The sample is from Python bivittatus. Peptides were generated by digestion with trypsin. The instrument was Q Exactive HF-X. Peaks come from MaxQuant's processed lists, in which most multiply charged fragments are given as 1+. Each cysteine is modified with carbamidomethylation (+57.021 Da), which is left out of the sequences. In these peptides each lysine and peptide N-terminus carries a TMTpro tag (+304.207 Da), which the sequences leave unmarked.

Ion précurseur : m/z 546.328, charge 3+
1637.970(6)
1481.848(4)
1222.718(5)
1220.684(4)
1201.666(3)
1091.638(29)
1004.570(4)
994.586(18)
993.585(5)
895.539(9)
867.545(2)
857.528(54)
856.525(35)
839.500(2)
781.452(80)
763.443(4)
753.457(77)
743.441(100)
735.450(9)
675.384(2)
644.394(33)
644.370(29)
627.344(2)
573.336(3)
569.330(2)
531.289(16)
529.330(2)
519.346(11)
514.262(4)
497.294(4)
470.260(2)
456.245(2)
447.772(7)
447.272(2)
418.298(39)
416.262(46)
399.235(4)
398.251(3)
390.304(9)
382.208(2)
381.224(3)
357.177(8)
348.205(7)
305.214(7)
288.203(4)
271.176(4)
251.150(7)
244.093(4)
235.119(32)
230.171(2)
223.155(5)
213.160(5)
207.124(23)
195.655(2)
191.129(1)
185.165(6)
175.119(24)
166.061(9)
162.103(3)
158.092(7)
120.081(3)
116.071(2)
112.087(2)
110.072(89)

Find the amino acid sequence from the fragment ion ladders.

The precursor appears at m/z 546.328 with charge 3+; its neutral mass is 1635.962 Da.

y series | from C-terminus | start H2O + H+ (19.018):
y1 175.119: +156.101 = R
y2 288.203: +113.084 = L/I
y3 416.262: +128.059 = Q
y4 531.289: +115.027 = D
y5 644.370: +113.081 = L/I
y6 743.441: +99.071 = V
y7 856.525: +113.084 = L/I
y8 993.585: +137.060 = H
The gap from the last y ion to the whole peptide (MH+) is 643.38, which corresponds to an open gap

For the b series, read from the N-terminus and start from a proton (1.007):
b1 418.298: +417.291 = L/I with the terminal +304.21
b3 644.394: +226.096 = a gap (could be E + P, in either order)
b4 781.452: +137.058 = H

Putting the steps together: L<226.096>HLVLDQLR. This is not a full sequence. Any L could be I.

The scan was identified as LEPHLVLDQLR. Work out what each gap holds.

- EP: calculated 226.095, observed 226.096
Whole peptide: calculated 1635.963 Da, measured 1635.962.

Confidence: 99%
Assignments: 743.441 (y6) | 110.072 (immonium H) | 781.452 (b4) | 753.457 (a4) | 416.262 (y3) | 418.298 (b1) | 856.525 (y7) | 644.394 (b3) | 235.119 (internal PH) | 644.370 (y5) | 175.119 (y1) | 207.124 (internal PH-CO) | 531.289 (y4) | 519.346 (a2) | 390.304 (a1) | 357.177 (internal LDQ) | 251.150 (internal HL) | 305.214 (intact tag) | 348.205 (internal PHL) | 447.772 (b5²⁺) | 158.092 (y1-NH3) | 185.165 (internal LV-CO) | 213.160 (internal LV) | 223.155 (internal HL-CO) | 993.585 (y8) | 288.203 (y2) | 271.176 (y2-NH3) | 497.294 (y8²⁺) | 244.093 (internal DQ) | 763.443 (b4-H2O) | 399.235 (y3-NH3) | 514.262 (y4-NH3) | 398.251 (y3-H2O) | 1201.666 (y10-H2O) | 529.330 (b2-H2O) | 456.245 (internal VLDQ) | 112.087 (immonium R-NH3) | 839.500 (y7-NH3) | 675.384 (internal PHLVLD) | 627.344 (y5-NH3) | 470.260 (internal LDQL) | 447.272 (internal PHLV)